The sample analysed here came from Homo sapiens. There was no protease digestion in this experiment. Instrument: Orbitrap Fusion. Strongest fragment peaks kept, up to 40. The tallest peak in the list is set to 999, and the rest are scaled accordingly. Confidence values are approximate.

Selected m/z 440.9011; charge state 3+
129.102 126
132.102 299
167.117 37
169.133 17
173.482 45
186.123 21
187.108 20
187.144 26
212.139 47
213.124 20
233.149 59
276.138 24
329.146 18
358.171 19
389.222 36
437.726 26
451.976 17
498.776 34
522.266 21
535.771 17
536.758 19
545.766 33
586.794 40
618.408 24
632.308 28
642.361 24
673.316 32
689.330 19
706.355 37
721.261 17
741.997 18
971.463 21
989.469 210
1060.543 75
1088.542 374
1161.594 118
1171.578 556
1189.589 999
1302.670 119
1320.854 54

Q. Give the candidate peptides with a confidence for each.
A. KM[Oxidation]IQDGKGDVTI [0.99]

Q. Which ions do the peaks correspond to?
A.
1189.589	b(11)
1171.578	b(11)-18
1088.542	b(10)
132.102	y(1)
989.469	b(9)
1161.594	a(11)
1060.543	a(10)
233.149	y(2)
212.139	b(2)-64
389.222	b(3)
632.308	b(5)
437.726	b(8)^2+
276.138	b(2)
186.123	int. GK
971.463	b(9)-18
358.171	int. DGKG
689.330	b(6)
535.771	b(10)-18^2+

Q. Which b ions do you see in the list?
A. b2, b3, b5, b6, b8, b9, b10 and b11.

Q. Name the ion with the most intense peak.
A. That's b(11) at m/z 1189.589, in other words the first 11 residues (KMIQDGKGDVT), charge 1+.

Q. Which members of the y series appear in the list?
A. y1 and y2.